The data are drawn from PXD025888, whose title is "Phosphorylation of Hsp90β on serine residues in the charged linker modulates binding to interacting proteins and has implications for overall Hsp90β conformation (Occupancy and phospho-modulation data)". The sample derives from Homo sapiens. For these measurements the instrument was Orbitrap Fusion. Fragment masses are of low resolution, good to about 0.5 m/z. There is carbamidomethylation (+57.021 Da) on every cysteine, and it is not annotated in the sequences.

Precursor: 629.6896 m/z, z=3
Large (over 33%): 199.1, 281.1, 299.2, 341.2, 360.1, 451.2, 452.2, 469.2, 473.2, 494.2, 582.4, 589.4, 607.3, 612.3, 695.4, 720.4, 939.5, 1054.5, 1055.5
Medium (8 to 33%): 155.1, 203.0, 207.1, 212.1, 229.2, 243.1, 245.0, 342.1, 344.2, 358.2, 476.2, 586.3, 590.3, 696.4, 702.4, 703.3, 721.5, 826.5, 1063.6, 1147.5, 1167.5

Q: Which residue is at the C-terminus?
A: Residue: lysine (K).

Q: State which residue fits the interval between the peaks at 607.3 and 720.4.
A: Between the peaks lies a gap of 113.1, matching leucine or isoleucine (L/I), for which the residue mass is 113.1.

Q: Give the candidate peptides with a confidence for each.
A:
- K(+8)QQTIILDDELIQWK(+8): 0.99

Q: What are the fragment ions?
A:
y1	155.1
y2	341.2
y3-H2O	451.2
y3-NH3	452.2
y3	469.2
b4-H2O	476.2
b4	494.2
y4	582.4
b5-H2O	589.4
b5	607.3
y5	695.4
y5 isotope	696.4
b6-H2O	702.4
b6	720.4
b6 isotope	721.5
y7	939.5
y8	1054.5
y8 isotope	1055.5
b9	1063.6
y9	1167.5

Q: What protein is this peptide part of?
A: Signal transducer and activator of transcription 5A (STAT5A, P42229), residues 242 to 256 (shared; other genes: 1).

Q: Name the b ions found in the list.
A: b4, b5, b6 and b9.